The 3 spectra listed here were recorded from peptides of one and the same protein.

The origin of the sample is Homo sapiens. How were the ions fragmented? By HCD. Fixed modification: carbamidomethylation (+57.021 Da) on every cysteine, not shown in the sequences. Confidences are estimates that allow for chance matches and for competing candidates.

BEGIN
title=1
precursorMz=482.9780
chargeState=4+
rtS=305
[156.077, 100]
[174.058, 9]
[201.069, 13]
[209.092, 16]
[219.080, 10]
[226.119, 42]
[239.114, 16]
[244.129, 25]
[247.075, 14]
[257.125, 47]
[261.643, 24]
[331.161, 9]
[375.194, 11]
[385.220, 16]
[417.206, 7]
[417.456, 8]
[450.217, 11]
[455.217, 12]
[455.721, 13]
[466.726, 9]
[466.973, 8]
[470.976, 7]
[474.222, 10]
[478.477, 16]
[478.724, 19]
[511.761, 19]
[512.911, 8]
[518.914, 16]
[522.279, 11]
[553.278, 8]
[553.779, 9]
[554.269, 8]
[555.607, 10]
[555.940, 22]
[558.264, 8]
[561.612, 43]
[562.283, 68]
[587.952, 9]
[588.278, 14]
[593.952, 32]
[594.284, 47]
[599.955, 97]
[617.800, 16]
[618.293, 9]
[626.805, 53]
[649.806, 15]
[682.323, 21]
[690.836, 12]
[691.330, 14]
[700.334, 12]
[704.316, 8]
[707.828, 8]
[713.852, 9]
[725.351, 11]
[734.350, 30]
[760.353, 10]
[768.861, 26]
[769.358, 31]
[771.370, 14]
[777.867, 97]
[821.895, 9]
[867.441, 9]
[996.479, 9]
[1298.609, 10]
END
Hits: {"MDKSSQETQRSEHKTH": "very high, 99%"}
Fragment ions:
156.08 → y1
219.08 → a2
239.11 → y2-18
244.13 → internal DK
247.08 → b2
257.13 → y2
261.64 → y4^2
331.16 → internal DKS
375.19 → y9^3
385.22 → y3
450.22 → y15^4
478.48 → precursor-18^4
478.72 → precursor-17^4
511.76 → y8^2
518.91 → y13^3
522.28 → y4
553.28 → y9-18^2
553.78 → y9-18^2 isotope
558.26 → b14^3
561.61 → y14^3
562.28 → y9^2
599.96 → y15^3
617.80 → y10-18^2
618.29 → y10-17^2
626.81 → y10^2
682.32 → y11-17^2
690.84 → y11^2
704.32 → b12^2
725.35 → y12-18^2
734.35 → y12^2
768.86 → y13-18^2
769.36 → y13-17^2
777.87 → y13^2

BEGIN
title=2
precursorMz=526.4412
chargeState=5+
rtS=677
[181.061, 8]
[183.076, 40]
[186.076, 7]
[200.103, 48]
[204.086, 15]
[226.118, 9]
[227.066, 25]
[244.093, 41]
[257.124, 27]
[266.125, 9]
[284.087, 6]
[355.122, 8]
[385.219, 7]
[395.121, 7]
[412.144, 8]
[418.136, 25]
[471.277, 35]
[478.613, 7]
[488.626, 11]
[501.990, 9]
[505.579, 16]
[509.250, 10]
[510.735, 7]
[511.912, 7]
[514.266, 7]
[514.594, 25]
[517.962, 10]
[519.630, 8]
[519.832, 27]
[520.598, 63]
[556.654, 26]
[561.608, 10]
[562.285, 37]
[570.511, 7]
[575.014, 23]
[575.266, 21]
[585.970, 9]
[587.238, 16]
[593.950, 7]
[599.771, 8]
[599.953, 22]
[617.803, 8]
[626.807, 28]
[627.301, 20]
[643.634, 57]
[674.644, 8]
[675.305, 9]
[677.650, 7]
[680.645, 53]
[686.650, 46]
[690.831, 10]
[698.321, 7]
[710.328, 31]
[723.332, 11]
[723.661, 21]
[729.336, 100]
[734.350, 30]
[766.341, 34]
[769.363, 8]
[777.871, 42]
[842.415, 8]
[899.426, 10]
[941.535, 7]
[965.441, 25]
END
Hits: {"AQDQGAEMDKSSQETQRSEHKTH": "very high, 99%"}
Fragment ions:
183.08 → b2-17
200.10 → b2
244.09 → internal QD
257.12 → y2
385.22 → y3
561.61 → y14^3
562.29 → y9^2
599.95 → y15^3
617.80 → y10-18^2
626.81 → y10^2
643.63 → y16^3
686.65 → y17^3
690.83 → y11^2
710.33 → y18^3
729.34 → y19^3
734.35 → y12^2
769.36 → y13-17^2
777.87 → y13^2
899.43 → y15^2

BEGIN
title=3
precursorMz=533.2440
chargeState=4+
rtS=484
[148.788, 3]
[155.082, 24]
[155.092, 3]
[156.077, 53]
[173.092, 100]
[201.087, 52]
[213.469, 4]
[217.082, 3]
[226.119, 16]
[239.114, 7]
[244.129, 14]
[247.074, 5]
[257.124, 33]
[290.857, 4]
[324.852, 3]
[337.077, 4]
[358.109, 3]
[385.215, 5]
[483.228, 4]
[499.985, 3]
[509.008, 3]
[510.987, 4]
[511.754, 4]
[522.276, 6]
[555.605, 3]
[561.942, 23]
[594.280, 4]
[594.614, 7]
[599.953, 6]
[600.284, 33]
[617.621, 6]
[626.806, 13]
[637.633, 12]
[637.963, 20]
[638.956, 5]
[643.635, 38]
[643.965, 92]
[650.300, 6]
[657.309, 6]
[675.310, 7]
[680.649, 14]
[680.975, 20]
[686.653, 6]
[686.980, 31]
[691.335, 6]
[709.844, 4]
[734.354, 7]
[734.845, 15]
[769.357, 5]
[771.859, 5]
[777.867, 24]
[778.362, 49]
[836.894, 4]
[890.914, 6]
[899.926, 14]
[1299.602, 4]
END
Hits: {"AEMDKSSQ[+0.9840]ETQRSEHKTH": "very high, 98%"}
Fragment ions:
156.08 → y1
173.09 → a2
201.09 → b2
217.08 → internal SQ[+0.9840]
239.11 → y2-18
244.13 → internal DK
247.07 → internal MD
257.12 → y2
385.22 → y3
483.23 → y16^4
511.75 → y8^2
522.28 → y4
561.94 → y14^3
600.28 → y15^3
626.81 → y10^2
643.97 → y16^3
686.98 → y17^3
691.34 → y11^2
734.85 → y12^2
769.36 → y13-18^2
778.36 → y13^2
890.91 → y15-18^2
899.93 → y15^2

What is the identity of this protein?
Perilipin-2 (PLIN2, Q99541).

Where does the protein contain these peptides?
AQDQGAEMDKSSQETQRSEHKTH (415-437), AEMDKSSQETQRSEHKTH (420-437), MDKSSQETQRSEHKTH (422-437).

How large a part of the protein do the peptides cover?
covered=23; length=437 residues; coverage=5%